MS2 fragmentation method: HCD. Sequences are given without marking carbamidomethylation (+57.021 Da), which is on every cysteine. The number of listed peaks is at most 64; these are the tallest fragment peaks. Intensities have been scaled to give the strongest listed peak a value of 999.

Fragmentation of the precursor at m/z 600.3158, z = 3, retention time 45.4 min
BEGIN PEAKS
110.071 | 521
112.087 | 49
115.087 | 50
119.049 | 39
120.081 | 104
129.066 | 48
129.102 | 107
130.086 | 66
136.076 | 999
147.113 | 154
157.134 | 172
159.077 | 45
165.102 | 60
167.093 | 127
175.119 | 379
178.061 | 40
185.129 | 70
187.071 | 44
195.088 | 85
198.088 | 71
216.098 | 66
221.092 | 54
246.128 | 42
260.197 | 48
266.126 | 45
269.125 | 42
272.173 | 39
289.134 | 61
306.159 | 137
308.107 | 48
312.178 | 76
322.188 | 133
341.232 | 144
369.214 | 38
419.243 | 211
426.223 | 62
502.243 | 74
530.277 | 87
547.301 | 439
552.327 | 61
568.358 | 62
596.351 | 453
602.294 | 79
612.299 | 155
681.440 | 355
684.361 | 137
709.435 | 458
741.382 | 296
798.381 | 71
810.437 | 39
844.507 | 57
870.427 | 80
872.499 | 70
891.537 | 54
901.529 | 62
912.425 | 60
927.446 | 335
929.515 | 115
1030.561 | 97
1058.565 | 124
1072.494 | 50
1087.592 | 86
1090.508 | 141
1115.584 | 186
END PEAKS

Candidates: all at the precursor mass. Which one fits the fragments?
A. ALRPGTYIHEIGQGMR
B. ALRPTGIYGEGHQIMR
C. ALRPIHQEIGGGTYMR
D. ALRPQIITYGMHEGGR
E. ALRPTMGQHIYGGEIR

B, i.e. ALRPTGIYGEGHQIMR. Matched b and y ions per candidate: 9 for A, 18 for B, 4 for C, 3 for D and 3 for E.

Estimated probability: 0.99
Peak labels:
- 110.071: immonium H
- 112.087: immonium R-NH3
- 136.076: immonium Y
- 157.134: a2
- 159.077: internal TG
- 167.093: internal GH-CO
- 175.119: y1
- 185.129: b2
- 187.071: internal GE
- 195.088: internal GH
- 221.092: internal YG
- 266.126: internal HQ
- 289.134: y2-NH3
- 306.159: y2
- 341.232: b3
- 369.214: internal PTGI
- 419.243: y3
- 530.277: y4-NH3
- 547.301: y4
- 568.358: a6
- 596.351: b6
- 602.294: y10++
- 681.440: a7
- 684.361: y5
- 709.435: b7
- 741.382: y6
- 844.507: a8
- 870.427: y7
- 872.499: b8
- 901.529: a9
- 927.446: y8
- 929.515: b9
- 1030.561: a10
- 1058.565: b10
- 1072.494: y9-H2O
- 1087.592: a11
- 1090.508: y9
- 1115.584: b11